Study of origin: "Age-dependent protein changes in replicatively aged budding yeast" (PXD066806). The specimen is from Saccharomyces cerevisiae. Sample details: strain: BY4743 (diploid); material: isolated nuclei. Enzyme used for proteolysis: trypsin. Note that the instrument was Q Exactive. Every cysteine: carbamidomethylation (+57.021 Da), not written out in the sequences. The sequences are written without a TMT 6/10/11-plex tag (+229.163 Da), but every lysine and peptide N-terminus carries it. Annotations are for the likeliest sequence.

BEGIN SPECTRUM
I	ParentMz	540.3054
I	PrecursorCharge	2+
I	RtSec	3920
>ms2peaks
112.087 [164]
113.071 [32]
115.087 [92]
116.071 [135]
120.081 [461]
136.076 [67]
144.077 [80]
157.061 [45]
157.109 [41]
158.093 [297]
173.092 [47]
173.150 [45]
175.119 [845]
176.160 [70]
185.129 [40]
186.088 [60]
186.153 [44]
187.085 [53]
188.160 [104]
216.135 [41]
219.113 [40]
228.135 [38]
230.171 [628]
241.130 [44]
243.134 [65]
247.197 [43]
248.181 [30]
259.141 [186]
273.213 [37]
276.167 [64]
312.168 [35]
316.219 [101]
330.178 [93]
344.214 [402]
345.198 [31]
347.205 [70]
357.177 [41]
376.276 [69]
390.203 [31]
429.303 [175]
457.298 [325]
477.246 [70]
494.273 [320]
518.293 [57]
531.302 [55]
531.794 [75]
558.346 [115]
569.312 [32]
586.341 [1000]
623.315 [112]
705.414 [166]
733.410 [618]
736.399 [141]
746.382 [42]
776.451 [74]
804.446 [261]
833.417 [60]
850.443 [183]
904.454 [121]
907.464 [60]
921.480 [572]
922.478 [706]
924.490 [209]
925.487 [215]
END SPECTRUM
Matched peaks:
* 175.119 = y1
* 276.167 = y2
* 347.205 = y3
* 494.273 = y4
* 623.315 = y5
* 736.399 = y6
* 344.214 = b1
* 457.298 = b2
* 586.341 = b3
* 733.410 = b4
* 804.446 = b5
* 157.109 = y1-H2O
* 158.093 = y1-NH3
* 259.141 = y2-NH3
* 330.178 = y3-NH3
* 477.246 = y4-NH3
* 569.312 = b3-NH3
* 316.219 = a1
* 429.303 = a2
* 558.346 = a3
* 705.414 = a4
* 776.451 = a5
* 531.302 = precursor-H2O^2+
* 531.794 = precursor-NH3^2+
* 173.092 = internal AT
* 219.113 = internal FA
* 243.134 = internal IE
* 390.203 = internal IEF
* 112.087 = R-NH3 immonium
* 120.081 = F immonium
* 230.171 = cleaved tag
Top candidate: NIEFATR [firm]
PTMs: only the fixed ones
Calculated mass: 1078.5974 Da
Matched intensity: 67%
Cleavages seen: 6 of 6
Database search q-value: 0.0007
Termini: one end was not made by the enzyme